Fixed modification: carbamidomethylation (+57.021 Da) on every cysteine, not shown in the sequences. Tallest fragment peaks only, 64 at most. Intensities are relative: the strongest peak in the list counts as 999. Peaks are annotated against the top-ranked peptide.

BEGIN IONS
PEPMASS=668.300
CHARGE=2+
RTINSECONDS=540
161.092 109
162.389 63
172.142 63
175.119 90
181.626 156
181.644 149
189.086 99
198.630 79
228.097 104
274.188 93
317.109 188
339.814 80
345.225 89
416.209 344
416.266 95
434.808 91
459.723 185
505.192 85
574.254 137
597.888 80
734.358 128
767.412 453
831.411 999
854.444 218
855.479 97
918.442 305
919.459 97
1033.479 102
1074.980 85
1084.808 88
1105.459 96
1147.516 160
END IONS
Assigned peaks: y1 +R = 175.12 | y2 +V = 274.19 | y3 +A = 345.23 | y4 +A = 416.27 | y7 +GM[+15.9949]N = 734.36 | y8 +P = 831.41 | y8^2+ = 416.21 | y9 +S = 918.44 | y9^2+ = 459.72 | y10 +D = 1033.48 | y12 +GG = 1147.52 | y12^2+ = 574.25 | b2 +TS = 189.09 | b6 = 505.19 | y8-CH4SO = 767.41 | y9-CH4SO = 854.44 | b3-H2O = 228.10 | a2 = 161.09 | SGGD internal = 317.11
Hits:
- TSGGDSPGM[+15.9949]NAAVR 99%
Modified residues: oxidation on M9 | Formula: C51H86N18O22S | Matched intensity: 76% | Bonds covered: 9 of 13 | Observed mass: 1334.585 Da | Residues the ladder does not order: T1-S2, G8-N10

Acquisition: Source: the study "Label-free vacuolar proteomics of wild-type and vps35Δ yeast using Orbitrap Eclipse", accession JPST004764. Taxon: Saccharomyces cerevisiae. Proteolytic enzyme: trypsin. Measured on Orbitrap Eclipse (HCD).